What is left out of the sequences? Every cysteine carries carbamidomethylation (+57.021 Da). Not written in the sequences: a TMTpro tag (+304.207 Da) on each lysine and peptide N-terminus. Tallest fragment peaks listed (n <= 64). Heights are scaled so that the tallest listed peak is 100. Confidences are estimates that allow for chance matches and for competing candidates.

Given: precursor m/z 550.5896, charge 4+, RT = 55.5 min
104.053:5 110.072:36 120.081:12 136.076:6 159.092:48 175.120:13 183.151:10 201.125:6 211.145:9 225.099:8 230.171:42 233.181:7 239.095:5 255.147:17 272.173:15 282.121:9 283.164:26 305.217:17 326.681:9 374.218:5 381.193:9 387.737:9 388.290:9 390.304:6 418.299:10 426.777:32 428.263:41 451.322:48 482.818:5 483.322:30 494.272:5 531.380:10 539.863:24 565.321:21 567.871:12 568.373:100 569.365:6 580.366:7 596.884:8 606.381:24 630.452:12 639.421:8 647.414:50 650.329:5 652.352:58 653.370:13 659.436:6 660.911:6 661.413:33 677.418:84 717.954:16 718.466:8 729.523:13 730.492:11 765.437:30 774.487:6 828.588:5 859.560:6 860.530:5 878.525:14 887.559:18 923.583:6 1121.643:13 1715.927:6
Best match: KDLLGWLLSHGVPR, 99%
PTMs: only the fixed ones | Formula: C90[13C]14H169N23[15N]4O24 | Mass error: +4.9 ppm | Explained intensity: 54% | Species: Mus musculus | Precursor neutral mass: 2198.329 Da
Matched peaks: 568.373 [b5++], 652.352 [y6], 159.092 [imm W], 428.263 [y4], 110.072 [imm H], 661.413 [b6++], 426.777 [b2++], 765.437 [y7], 483.322 [b3++], 283.164 [y5++], 539.863 [b4++], 565.321 [y5], 305.217 [intact tag], 255.147 [y2-NH3], 717.954 [b7++], 272.173 [y2], 878.525 [y8], 175.120 [y1], 326.681 [y6++], 282.121 [int SHG], 381.193 [int SHGV], 225.099 [int SH], 201.125 [int LS], 774.487 [b8++], 374.218 [y7-H2O++]

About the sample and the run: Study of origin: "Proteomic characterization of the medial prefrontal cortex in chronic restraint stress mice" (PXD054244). The specimen is from Mus musculus. The sample: material: medial prefrontal cortex. Protein cleavage by trypsin. MS instrument: Orbitrap Fusion Lumos.